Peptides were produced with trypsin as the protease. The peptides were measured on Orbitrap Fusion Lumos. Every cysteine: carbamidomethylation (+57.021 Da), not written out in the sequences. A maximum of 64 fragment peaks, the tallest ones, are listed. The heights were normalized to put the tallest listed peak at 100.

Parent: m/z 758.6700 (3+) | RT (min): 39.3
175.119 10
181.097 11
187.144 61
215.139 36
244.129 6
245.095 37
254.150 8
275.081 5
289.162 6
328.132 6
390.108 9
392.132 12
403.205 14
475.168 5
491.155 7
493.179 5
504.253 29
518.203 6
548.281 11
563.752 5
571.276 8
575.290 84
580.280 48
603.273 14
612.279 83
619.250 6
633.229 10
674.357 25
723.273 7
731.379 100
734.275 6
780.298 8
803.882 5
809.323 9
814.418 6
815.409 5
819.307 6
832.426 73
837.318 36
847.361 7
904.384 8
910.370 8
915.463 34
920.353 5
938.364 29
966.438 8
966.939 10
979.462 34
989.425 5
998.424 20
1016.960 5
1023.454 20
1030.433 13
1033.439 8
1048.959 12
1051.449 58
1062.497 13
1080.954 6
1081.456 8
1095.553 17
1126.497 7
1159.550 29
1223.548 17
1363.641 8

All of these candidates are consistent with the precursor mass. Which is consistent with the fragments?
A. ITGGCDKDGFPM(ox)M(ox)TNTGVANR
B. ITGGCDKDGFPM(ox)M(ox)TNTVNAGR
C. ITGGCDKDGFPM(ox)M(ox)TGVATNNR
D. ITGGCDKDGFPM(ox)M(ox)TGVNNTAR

C, i.e. ITGGCDKDGFPM(ox)M(ox)TGVATNNR. Matched b and y ions stand at 15 for A, 14 for B, 19 for C and 16 for D.

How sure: 0.99
Peak identities: {"175.119": "y1", "187.144": "a2", "215.139": "b2", "244.129": "int. DK", "245.095": "int. PM(ox)", "254.150": "b3-H2O", "275.081": "int. GGC", "289.162": "y2", "390.108": "int. GGCD", "392.132": "int. PM(ox)M(ox)", "403.205": "y3", "493.179": "int. PM(ox)M(ox)T", "504.253": "y4", "563.752": "y10^2", "575.290": "y5", "580.280": "y11-CH4SO^2", "603.273": "y11-H2O^2", "612.279": "y11^2", "674.357": "y6", "731.379": "y7", "814.418": "y8-H2O", "832.426": "y8", "847.361": "b8", "904.384": "b9", "915.463": "y9-CH4SO", "979.462": "y9", "1023.454": "a10", "1030.433": "y19^2", "1033.439": "b10-H2O", "1048.959": "y20-CH4SO^2", "1051.449": "b10", "1062.497": "y10-CH4SO", "1080.954": "y20^2", "1081.456": "y20^2+i", "1126.497": "y10", "1159.550": "y11-CH4SO", "1223.548": "y11", "1363.641": "y13-CH4SO"}